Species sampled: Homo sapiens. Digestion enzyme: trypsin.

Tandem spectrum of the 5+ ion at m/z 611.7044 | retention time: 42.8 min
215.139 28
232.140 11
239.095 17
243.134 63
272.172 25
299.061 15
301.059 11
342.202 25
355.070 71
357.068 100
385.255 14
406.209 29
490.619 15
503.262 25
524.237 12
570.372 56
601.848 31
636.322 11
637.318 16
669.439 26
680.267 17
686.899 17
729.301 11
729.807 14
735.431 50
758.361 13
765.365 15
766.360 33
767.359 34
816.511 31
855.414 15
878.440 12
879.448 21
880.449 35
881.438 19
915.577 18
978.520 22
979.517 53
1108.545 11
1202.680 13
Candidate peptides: {"KYGGPPPDSVYSGVQPGIGTEVFVGKIPR and an iron(III) ion in place of three protons (+52.911 Da), position not fixed by the fragments": "40%", "none of these": "60%"}
Neutral mass: 3053.486 Da
Ions assigned: 272.17 -> y2+; 385.26 -> y3+; 570.37 -> y5+; 669.44 -> y6+; 816.51 -> y7+; 915.58 -> y8+; 1202.68 -> y11+; 601.85 -> y11++; 686.90 -> y13++; 735.43 -> y14++; 490.62 -> y14+++; 406.21 -> b4+; 503.26 -> b5+; 729.30 -> b14++; 729.81 -> b14++ isotope